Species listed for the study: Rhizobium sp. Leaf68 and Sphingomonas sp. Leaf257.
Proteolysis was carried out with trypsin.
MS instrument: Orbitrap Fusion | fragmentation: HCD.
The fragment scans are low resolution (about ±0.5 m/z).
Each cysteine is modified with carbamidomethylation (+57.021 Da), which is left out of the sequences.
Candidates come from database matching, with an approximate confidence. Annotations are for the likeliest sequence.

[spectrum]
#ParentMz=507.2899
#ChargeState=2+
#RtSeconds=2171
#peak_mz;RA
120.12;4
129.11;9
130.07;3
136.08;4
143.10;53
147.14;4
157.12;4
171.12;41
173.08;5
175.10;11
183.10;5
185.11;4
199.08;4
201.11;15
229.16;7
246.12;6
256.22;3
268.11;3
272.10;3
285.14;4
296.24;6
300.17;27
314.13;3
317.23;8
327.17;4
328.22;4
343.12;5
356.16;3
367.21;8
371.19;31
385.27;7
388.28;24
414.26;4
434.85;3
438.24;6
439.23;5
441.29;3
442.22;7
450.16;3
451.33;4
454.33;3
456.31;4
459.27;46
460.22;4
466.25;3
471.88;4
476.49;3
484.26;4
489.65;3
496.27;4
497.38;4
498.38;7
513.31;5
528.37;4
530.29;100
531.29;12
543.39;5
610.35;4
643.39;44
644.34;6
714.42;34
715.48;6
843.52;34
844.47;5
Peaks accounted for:
y1+: 175.10
y2+: 246.12
y3+: 317.23
y4+: 388.28
y5+: 459.27
y6+: 530.29
y7+: 643.39
y8+: 714.42
y9+: 843.52
b2+: 171.12
b3+: 300.17
b4+: 371.19
b5+: 484.26
y1-H2O+: 157.12
y2-NH3+: 229.16
y5-H2O+: 441.29
y5-NH3+: 442.22
y6-NH3+: 513.31
b5-H2O+: 466.25
a2+: 143.10
a3+: 272.10
a4+: 343.12
a5+: 456.31
y5+ isotope: 460.22
y6+ isotope: 531.29
y7+ isotope: 644.34
y8+ isotope: 715.48
y9+ isotope: 844.47
First choice: AVEAIAAAAAR, probability 99%
Modified residues: none
Formula: C43H76N14O14
Calculated mass: 1012.5665 Da
Precursor error: -1.3 ppm
Protein: histidine kinase (N4G62_18230, A0ABU5LVL5)
Residues the ladder does not order: A1-V2